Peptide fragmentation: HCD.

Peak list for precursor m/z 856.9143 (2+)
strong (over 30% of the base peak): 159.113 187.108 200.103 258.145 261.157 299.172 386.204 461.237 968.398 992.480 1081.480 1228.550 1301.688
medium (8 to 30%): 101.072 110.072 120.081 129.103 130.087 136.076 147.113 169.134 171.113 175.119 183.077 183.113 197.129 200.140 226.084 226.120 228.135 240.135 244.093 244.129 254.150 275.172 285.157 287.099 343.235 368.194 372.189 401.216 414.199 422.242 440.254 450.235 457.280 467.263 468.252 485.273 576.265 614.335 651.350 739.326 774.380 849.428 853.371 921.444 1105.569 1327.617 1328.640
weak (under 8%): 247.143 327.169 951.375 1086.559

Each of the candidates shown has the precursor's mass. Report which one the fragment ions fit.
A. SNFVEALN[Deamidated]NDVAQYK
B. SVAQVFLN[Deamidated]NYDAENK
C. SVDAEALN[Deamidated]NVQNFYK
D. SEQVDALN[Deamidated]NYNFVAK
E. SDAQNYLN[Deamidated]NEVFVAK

Option B. Count of matched b and y ions: 1 for A, 14 for B, 2 for C, 1 for D and 2 for E.

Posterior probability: 95%
Peak labels: 147.113: y_1; 261.157: y_2; 461.237: y_4; 576.265: y_5; 739.326: y_6; 853.371: y_7; 968.398: y_8; 1081.480: y_9; 1228.550: y_10; 1327.617: y_11; 187.108: b_2; 258.145: b_3; 386.204: b_4; 485.273: b_5; 129.103: y_1-H2O; 130.087: y_1-NH3; 244.129: y_2-NH3; 372.189: y_3-H2O; 951.375: y_8-NH3; 240.135: b_3-H2O; 368.194: b_4-H2O; 467.263: b_5-H2O; 614.335: b_6-H2O; 159.113: a_2; 457.280: a_5; 171.113: int. VA; 200.103: int. AQ; 200.140: int. QV-CO; 226.084: int. EN-H2O; 228.135: int. QV; 244.093: int. EN; 247.143: int. VF; 299.172: int. VAQ; 101.072: Q immonium; 120.081: F immonium; 136.076: Y immonium